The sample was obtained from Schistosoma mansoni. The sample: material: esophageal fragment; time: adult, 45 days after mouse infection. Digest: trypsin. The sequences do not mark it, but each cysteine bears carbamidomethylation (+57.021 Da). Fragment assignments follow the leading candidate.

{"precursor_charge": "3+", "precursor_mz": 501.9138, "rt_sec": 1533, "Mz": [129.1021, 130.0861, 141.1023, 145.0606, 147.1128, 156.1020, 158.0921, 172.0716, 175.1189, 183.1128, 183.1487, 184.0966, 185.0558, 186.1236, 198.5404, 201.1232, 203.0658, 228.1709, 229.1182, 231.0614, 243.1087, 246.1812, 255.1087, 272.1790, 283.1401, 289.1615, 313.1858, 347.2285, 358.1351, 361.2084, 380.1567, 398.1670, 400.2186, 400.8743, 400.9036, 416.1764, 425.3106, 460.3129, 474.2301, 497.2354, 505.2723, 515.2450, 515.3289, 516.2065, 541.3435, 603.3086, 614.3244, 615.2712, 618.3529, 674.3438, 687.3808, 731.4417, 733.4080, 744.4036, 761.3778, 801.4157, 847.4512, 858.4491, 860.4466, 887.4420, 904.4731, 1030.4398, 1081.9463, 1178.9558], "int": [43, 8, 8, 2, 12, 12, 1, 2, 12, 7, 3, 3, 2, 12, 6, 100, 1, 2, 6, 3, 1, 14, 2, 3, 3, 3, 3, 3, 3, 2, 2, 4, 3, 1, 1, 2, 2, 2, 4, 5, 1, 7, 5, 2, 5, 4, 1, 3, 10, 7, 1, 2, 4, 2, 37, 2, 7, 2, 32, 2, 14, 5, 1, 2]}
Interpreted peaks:
- y(1)-H2O, 129.1021
- y(1)-NH3, 130.0861
- y(1), 147.1128
- int(GK), 186.1236
- a(2), 201.1232
- int(DD-CO), 203.0658
- y(2)-H2O, 228.1709
- b(2), 229.1182
- int(DD), 231.0614
- int(NQ), 243.1087
- y(2), 246.1812
- int(NQD), 358.1351
- y(3), 361.2084
- int(DGKV), 400.2186
- int(DDGK), 416.1764
- y(5), 603.3086
- y(6), 674.3438
- y(7), 761.3778
- y(8), 860.4466
Call: DIDDGKVSANQDVK (confident, 99%)
PTMs: none
Formula: C61H102N18O26
Share of listed intensity explained: 63%
Backbone bonds with an ion: 8 of 13
Protein match: Tr-type G domain-containing protein (A0A5K4F8X9)
Position in protein: 608-621
Taxon: Schistosoma mansoni
Residues the ladder does not order: D1-I2, D3-K6, N10-Q11
Another precursor seems to contribute: VGNDGTITVK/2 at m/z 502.27, with y(3) 347.2285, y(4) 460.3129, y(7) 733.4080, y(8) 847.4512, y(9) 904.4731